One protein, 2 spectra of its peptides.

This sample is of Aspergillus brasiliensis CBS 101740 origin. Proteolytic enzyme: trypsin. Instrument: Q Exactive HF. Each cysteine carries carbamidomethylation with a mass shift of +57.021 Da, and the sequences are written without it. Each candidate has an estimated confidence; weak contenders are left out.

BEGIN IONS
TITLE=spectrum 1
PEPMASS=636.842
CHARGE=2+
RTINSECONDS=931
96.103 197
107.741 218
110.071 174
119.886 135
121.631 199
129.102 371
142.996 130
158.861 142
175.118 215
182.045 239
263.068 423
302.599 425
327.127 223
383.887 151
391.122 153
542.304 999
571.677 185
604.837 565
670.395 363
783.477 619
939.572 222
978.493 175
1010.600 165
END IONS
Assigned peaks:
* 175.118 = y1
* 263.068 = b2
* 327.127 = b4-CH4SO
* 391.122 = b4
* 542.304 = y5
* 604.837 = p-CH4SO(2+)
* 670.395 = y6
* 783.477 = y7
* 939.572 = y9
* 1010.600 = y10
Peptide: DM[Oxidation]AGVLKPQAAR
P(correct): 0.99
Runners-up: none in contention

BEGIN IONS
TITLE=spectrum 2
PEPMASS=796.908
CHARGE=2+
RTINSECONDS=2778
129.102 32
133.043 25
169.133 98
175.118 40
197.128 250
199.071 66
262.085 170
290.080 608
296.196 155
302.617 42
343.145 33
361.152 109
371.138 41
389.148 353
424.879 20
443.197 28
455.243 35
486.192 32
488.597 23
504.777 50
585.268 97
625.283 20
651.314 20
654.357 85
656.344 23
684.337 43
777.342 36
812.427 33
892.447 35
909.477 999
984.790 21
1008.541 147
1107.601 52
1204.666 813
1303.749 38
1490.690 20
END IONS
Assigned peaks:
* 133.043 = a1
* 169.133 = internal-VP-CO
* 175.118 = y1
* 197.128 = internal-VP
* 262.085 = a2
* 290.080 = b2
* 296.196 = internal-VPV
* 361.152 = a3
* 371.138 = b3-H2O
* 389.148 = b3
* 455.243 = y9(2+)
* 504.777 = y10(2+)
* 585.268 = b5
* 654.357 = y6
* 656.344 = a6
* 684.337 = b6
* 812.427 = y8
* 892.447 = y9-NH3
* 909.477 = y9
* 1008.541 = y10
* 1107.601 = y11
* 1204.666 = y12
* 1303.749 = y13
Peptide: CEVPVVPGTPGPVER
P(correct): 0.99
Runners-up: none in contention

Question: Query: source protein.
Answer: Pyruvate carboxylase (ASPBRDRAFT_127560, A0A1L9UI34).

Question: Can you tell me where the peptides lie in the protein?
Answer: CEVPVVPGTPGPVER (168-182), DMAGVLKPQAAR (756-767).

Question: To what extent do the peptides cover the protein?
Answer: 27 of 1192 residues, which is 2%.